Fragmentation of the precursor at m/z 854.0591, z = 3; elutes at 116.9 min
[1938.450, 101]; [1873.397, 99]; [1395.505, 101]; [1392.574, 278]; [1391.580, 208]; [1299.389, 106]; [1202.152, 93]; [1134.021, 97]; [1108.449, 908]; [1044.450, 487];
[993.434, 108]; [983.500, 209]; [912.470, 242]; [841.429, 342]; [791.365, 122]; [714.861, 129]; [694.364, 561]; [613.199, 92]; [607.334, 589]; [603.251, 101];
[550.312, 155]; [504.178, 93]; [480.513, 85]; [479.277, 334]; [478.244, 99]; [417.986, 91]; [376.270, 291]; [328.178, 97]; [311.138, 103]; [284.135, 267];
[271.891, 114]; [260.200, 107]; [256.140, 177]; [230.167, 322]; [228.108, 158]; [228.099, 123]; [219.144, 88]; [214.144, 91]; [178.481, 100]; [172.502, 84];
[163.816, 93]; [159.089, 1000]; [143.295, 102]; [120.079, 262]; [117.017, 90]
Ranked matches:
* (+229.16)-M(+15.99)TPTDDSDPWWAAFSGACK(+229.16) (prob. 99%)
Elemental formula: C108[13C]8H168N24[15N]2O35S2
Calculated monoisotopic mass: 2559.1816 Da
Error: -10.2 ppm
Measured neutral mass: 2559.155 Da
Residues the ladder does not order: M1-T2, P3-D5, D6-S7, P9-W10
Explained peaks: 120.079: imm(F); 159.089: imm(W); 230.167: whole tag; 256.140: internal-PW-CO; 284.135: internal-PW; 376.270: y1; 478.244: b2; 479.277: y2; 550.312: y3; 607.334: y4; 694.364: y5; 791.365: b5; 841.429: y6; 912.470: y7; 983.500: y8; 993.434: b7; 1044.450: b8-CH4SO; 1108.449: b8; 1391.580: b10; 1392.574: b10 M+1

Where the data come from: The sample was prepared from Mus musculus. Digestion enzyme: trypsin. The instrument was Orbitrap Exploris 240, and the fragmentation method was HCD.